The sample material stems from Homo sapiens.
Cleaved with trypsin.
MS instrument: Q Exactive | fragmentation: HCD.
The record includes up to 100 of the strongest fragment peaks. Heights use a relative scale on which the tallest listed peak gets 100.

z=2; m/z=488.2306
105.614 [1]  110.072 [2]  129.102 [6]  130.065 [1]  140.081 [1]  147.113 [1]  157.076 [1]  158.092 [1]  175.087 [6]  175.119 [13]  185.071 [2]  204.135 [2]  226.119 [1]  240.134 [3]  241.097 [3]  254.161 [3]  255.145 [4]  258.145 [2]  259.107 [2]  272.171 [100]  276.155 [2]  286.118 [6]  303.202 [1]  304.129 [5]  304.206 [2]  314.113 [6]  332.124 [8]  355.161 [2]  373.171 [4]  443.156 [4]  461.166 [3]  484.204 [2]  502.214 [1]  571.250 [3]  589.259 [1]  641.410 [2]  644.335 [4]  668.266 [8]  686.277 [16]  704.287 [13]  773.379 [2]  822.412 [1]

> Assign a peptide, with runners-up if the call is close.
W[+15.9949]EEKDPR, 90%

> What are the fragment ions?
175.119 (y(1)), 272.171 (y(2)), 644.335 (y(5)), 773.379 (y(6)), 332.124 (b(2)), 461.166 (b(3)), 589.259 (b(4)), 704.287 (b(5)), 158.092 (y(1)-NH3), 254.161 (y(2)-H2O), 255.145 (y(2)-NH3), 314.113 (b(2)-H2O), 443.156 (b(3)-H2O), 571.250 (b(4)-H2O), 686.277 (b(5)-H2O), 175.087 (a(1)), 304.129 (a(2)), 240.134 (int. EK-H2O), 258.145 (int. EK), 355.161 (int. EKD-H2O), 373.171 (int. EKD), 502.214 (int. EEKD)

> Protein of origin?
NADH dehydrogenase [ubiquinone] 1 alpha subcomplex subunit 8 (NDUFA8, P51970), residues 48 to 54.

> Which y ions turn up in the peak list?
y1, y2, y5 and y6.